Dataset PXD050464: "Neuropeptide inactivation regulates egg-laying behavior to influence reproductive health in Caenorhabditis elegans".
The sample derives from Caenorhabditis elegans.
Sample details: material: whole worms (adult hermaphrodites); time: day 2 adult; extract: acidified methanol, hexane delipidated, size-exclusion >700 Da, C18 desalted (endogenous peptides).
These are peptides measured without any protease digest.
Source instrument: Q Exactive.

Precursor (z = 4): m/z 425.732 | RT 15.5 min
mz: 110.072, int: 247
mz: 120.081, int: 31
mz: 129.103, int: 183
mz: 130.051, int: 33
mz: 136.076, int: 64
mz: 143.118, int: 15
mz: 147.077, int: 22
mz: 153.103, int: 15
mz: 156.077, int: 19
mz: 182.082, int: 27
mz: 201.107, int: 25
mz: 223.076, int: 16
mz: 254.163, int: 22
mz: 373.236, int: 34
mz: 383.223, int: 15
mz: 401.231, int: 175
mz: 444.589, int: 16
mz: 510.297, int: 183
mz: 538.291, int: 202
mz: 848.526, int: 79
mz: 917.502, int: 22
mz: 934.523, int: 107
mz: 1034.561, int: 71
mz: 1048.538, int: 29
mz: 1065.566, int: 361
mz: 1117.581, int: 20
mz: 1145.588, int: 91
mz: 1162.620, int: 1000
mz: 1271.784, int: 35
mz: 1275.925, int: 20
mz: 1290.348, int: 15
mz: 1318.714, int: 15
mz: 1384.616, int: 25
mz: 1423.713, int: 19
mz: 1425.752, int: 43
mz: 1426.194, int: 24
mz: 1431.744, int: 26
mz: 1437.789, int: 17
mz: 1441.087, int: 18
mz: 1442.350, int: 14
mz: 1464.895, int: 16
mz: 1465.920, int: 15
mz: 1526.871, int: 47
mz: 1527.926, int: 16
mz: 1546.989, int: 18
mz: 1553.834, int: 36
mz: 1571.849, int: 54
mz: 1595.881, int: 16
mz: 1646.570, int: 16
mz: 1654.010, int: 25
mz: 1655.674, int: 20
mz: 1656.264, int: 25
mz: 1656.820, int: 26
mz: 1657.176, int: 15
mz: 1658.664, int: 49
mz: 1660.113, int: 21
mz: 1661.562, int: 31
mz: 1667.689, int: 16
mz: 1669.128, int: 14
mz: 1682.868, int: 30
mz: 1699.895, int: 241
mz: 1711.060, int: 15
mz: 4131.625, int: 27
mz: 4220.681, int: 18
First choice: RPFHPMAYRQRLQ
ID confidence: 99%
Competing matches: none close
Modified residues: none | Elemental formula: C76H118N26O17S | Matched intensity: 70% | Backbone bonds with an ion: 6 of 12 | Neutral mass: 1698.899 Da | Order not fixed by the main ion series: R1-P2, A7-L12
Annotated peaks: immonium H 110.072, immonium F 120.081, y1-NH3 130.051, immonium Y 136.076, y1 147.077, b2 254.163, a3 373.236, b3-H2O 383.223, b3 401.231, a4 510.297, b4 538.291, y7-NH3 917.502, y7 934.523, y8-NH3 1048.538, y8 1065.566, y9-NH3 1145.588, y9 1162.620, b11-NH3 1423.713, b12 1553.834, parent 1699.895